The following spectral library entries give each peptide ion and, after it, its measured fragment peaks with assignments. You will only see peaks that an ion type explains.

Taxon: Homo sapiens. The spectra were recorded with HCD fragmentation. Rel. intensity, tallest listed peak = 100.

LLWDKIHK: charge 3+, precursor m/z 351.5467
110.071 15 H immonium
129.102 42 y1-H2O
130.086 19 y1-NH3
147.113 26 y1
159.092 64 W immonium
199.180 100 a2
227.175 14 b2
244.130 7 int. DK
251.150 15 int. IH
266.161 35 y2-H2O
272.175 34 int. LW-CO
284.172 38 y2
300.170 20 int. LW
302.113 7 int. WD
320.692 4 y5^2
379.245 13 y3-H2O
397.258 21 y3
404.727 25 y6-H2O^2
405.221 50 y6-NH3^2
413.732 65 y6^2
430.209 5 int. WDK
461.268 21 y7-H2O^2
470.274 55 y7^2
494.272 23 int. DKIH
507.341 9 y4-H2O
525.350 21 y4
543.294 15 int. LWDK
622.366 30 y5-H2O
638.362 6 b5-H2O
640.377 92 y5
656.371 7 b5
808.448 6 y6-H2O
826.457 26 y6
How sure: 0.99